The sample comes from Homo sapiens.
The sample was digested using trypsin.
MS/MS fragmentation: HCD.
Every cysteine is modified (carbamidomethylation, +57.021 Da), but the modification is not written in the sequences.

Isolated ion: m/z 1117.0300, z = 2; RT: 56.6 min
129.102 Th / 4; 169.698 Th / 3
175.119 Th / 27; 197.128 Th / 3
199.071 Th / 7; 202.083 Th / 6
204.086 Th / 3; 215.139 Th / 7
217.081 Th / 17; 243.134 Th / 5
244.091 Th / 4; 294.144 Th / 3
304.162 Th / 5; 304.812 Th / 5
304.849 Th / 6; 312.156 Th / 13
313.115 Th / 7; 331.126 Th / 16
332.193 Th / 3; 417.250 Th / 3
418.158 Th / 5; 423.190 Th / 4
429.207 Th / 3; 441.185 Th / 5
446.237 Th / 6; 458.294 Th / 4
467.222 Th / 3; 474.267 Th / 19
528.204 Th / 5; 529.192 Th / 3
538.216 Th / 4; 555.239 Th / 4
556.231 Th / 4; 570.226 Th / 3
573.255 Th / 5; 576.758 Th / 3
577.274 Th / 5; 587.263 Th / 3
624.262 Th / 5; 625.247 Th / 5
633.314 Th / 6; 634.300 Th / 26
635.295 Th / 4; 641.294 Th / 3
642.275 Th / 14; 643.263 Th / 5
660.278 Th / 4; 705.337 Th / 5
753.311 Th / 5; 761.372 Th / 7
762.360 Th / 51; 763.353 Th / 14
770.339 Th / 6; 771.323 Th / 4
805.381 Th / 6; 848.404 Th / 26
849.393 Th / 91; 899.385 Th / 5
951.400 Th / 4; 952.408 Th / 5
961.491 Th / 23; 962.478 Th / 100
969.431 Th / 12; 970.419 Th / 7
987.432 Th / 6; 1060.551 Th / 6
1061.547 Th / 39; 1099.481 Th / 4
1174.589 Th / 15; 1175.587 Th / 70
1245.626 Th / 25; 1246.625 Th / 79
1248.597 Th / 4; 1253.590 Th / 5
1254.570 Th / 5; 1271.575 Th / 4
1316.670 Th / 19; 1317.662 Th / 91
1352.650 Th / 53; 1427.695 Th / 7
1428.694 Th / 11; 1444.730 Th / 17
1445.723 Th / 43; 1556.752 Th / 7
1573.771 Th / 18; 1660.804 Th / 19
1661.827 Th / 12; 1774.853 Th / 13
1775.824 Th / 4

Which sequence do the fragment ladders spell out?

At charge 2+, a precursor m/z of 1117.0300 gives a neutral mass of 2232.045 Da.

y-ion ladder, read starting at the C-terminus, from H2O plus a proton (19.018):
y1 175.119: +156.101 = R
y2 304.162: +129.043 = possibly E
y3 417.250: +113.088 = L/I
y4 474.267: +57.017 = G
y5 634.300: +160.033 = C(+57.02)
y6 705.337: +71.037 = A
y7 762.360: +57.023 = G
y8 849.393: +87.033 = S
y9 962.478: +113.085 = L/I
y10 1061.547: +99.069 = V
y11 1175.587: +114.040 = N
y12 1246.625: +71.038 = A
y13 1317.662: +71.037 = A
y14 1445.723: +128.061 = Q
y15 1573.771: +128.048 = Q
y16 1660.804: +87.033 = S
y17 1774.853: +114.049 = N
From the last y ion up to MH+: 458.20 = residues left unassigned

Series: b; read from: N-terminus; start: a proton (1.007):
b2 243.134: +242.127 = possibly E + L/I, or K + N
b ion 573.255: +330.121 = residues left unassigned
b ion 660.278: +87.023 = S
b ion 987.432: +327.154 = residues left unassigned
b ion 1271.575: +284.143 = possibly F + H, or Q + R

Across the two ladders, b 243.134 to the complement of y 1774.853: 216.07 = possibly D + T, or E + S

Together the steps give [242.127][216.07]NSQQAANVLSGACGL[129.043]R, with each open stretch written as its mass. Any L could be I.

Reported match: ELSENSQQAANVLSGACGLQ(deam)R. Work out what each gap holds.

242.127 Da is EL, whose residues add up to 242.127.
216.07 Da is SE, whose residues add up to 216.075.
129.043 Da is Q(deam), whose residues add up to 129.043.
The whole peptide comes to 2232.044 Da, against 2232.045 measured.

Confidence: secure, 99%
Fragment assignments: 175.119 y1 | 304.162 y2 | 417.250 y3 | 474.267 y4 | 634.300 y5 | 705.337 y6 | 762.360 y7 | 849.393 y8 | 962.478 y9 | 1061.547 y10 | 1175.587 y11 | 1246.625 y12 | 1317.662 y13 | 1445.723 y14 | 1573.771 y15 | 1660.804 y16 | 1774.853 y17 | 243.134 b2 | 573.255 b5 | 660.278 b6 | 987.432 b9 | 1271.575 b12 | 1427.695 y14-H2O | 1428.694 y14-NH3 | 1556.752 y15-NH3 | 312.156 b3-H2O | 555.239 b5-H2O | 556.231 b5-NH3 | 642.275 b6-H2O | 643.263 b6-NH3 | 770.339 b7-H2O | 771.323 b7-NH3 | 899.385 b8-NH3 | 969.431 b9-H2O | 970.419 b9-NH3 | 1253.590 b12-H2O | 1254.570 b12-NH3 | 215.139 a2 | 199.071 SE-H2O internal | 202.083 NS internal | 217.081 SE internal | 244.091 EN internal | 313.115 SEN-H2O internal | 331.126 SEN internal | 418.158 SENS internal